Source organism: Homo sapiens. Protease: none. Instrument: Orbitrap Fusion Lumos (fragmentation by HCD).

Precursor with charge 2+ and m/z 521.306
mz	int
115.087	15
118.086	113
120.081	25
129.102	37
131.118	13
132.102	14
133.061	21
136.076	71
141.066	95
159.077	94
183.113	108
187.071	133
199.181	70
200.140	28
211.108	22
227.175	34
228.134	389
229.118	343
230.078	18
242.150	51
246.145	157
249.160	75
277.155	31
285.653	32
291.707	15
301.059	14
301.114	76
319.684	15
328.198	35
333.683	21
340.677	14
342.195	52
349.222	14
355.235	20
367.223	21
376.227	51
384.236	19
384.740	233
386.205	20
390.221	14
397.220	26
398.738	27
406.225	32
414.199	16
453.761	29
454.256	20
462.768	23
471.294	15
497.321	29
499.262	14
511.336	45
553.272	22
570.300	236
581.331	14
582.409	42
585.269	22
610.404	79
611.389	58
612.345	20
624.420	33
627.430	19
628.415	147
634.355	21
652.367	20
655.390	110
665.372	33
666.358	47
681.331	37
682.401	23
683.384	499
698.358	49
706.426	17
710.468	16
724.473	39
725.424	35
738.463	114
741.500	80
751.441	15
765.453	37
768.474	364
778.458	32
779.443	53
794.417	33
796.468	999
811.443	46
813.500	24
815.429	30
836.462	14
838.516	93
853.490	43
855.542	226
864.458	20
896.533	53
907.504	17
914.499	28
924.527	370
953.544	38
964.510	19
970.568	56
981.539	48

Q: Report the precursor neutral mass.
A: A neutral mass of 1040.597 Da follows from (m/z − 1.00728) × 2.

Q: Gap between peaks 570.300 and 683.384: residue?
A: The residue matching the gap of 113.084 is leucine or isoleucine (L/I), residue mass 113.084.

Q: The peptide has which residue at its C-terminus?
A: Valine, symbol V.

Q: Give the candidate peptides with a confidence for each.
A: {"ADNLRLIQV": "99%"}

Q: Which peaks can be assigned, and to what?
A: b7 796.468; b6 683.384; y2-H2O 228.134; b8 924.527; a7 768.474; y2-NH3 229.118; b5 570.300; y7 855.542; y2 246.145; y5 628.415; b2 187.071; y1 118.086; a6 655.390; a2 159.077; y7-NH3 838.516; y6 741.500; b3 301.114; LI-CO internal 199.181; y5-NH3 611.389; y8 970.568; b7-NH3 779.443; a8 896.533; b6++ 342.195; IQ internal 242.150; b6-NH3 666.358; RLIQ internal 511.336; y6-NH3 724.473; y8-NH3 953.544; LI internal 227.175; b6-H2O 665.372; b5++ 285.653; b7-H2O 778.458; b8-H2O++ 453.761; NLRL internal 497.321; b7++ 398.738; b8++ 462.768; b5-NH3 553.272; b6-NH3++ 333.683; a4 386.205; b8-NH3++ 454.256; LIQ internal 355.235; NLR internal 384.236; DN internal 230.078; b8-NH3 907.504; b4 414.199; b7-NH3++ 390.221; DNLR internal 499.262